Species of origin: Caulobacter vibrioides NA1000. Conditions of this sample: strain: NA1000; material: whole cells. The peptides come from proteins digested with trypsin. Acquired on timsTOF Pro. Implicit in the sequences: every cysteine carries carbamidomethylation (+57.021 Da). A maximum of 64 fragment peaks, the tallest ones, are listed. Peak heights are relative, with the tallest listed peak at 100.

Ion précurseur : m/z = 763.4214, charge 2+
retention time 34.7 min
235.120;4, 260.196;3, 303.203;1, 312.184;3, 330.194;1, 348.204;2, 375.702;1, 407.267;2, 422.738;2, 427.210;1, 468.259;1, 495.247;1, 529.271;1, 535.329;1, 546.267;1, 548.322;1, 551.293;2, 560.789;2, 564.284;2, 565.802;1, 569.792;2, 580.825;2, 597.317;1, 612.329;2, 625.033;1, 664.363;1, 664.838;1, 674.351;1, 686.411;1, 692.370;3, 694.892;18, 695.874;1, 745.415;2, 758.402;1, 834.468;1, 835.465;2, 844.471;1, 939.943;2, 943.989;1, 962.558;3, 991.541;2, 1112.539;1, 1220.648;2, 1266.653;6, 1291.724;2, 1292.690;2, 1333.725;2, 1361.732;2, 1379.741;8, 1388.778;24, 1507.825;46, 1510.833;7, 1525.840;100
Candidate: HPLTDKGLEQFLK
Posterior probability: 0.99
Mods: none; Share of listed intensity explained: 67%; Bonds covered: 10 of 12; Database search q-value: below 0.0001; From protein: Probable transaldolase (tal, B8H6D3); Position in protein: 195-207; Precursor neutral mass: 1524.828 Da
Ions assigned:
235.120: b2
260.196: y2
330.194: b3-H2O
348.204: b3
407.267: y3
422.738: b8-H2O^2+
535.329: y4
546.267: b5-H2O
551.293: b10-H2O^2+
564.284: b5
580.825: y10-H2O^2+
664.363: y5
674.351: b6-H2O
692.370: b6
694.892: y12^2+
834.468: y7
844.471: b8-H2O
962.558: y8
1266.653: b11
1291.724: y11
1361.732: b12-H2O
1379.741: b12
1388.778: y12
1525.840: parent